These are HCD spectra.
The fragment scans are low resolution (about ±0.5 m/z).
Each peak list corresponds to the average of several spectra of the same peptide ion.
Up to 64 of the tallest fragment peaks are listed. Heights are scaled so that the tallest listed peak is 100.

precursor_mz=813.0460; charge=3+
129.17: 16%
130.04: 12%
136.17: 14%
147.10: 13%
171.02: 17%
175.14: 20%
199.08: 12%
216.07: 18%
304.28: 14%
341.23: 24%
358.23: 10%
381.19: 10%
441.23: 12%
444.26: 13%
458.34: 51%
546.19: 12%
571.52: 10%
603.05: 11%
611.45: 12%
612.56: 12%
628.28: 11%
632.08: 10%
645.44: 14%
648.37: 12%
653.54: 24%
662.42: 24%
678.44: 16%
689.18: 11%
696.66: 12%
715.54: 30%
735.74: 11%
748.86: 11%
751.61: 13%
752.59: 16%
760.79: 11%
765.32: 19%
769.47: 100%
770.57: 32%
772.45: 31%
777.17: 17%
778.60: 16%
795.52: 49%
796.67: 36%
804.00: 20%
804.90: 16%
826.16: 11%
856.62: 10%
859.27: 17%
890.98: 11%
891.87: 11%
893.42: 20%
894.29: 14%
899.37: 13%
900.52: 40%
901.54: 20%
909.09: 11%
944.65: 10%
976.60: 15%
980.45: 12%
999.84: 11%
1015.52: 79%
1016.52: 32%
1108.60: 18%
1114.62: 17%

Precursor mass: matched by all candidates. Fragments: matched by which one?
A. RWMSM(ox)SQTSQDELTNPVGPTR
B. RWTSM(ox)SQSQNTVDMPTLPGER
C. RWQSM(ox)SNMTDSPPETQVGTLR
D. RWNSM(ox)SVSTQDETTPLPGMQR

RWTSM(ox)SQSQNTVDMPTLPGER, listed as B.

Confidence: good
Assigned peaks:
m/z 129.17: a1
m/z 175.14: y1
m/z 304.28: y2
m/z 441.23: y4-NH3
m/z 444.26: b3
m/z 458.34: y4
m/z 662.42: b11^2
m/z 678.44: b5
m/z 765.32: b6
m/z 769.47: y7
m/z 770.57: y7 iso1
m/z 893.42: b7
m/z 894.29: b7 iso1
m/z 900.52: y8
m/z 901.54: y8 iso1
m/z 980.45: b8
m/z 1015.52: y9
m/z 1016.52: y9 iso1
m/z 1108.60: b9
m/z 1114.62: y10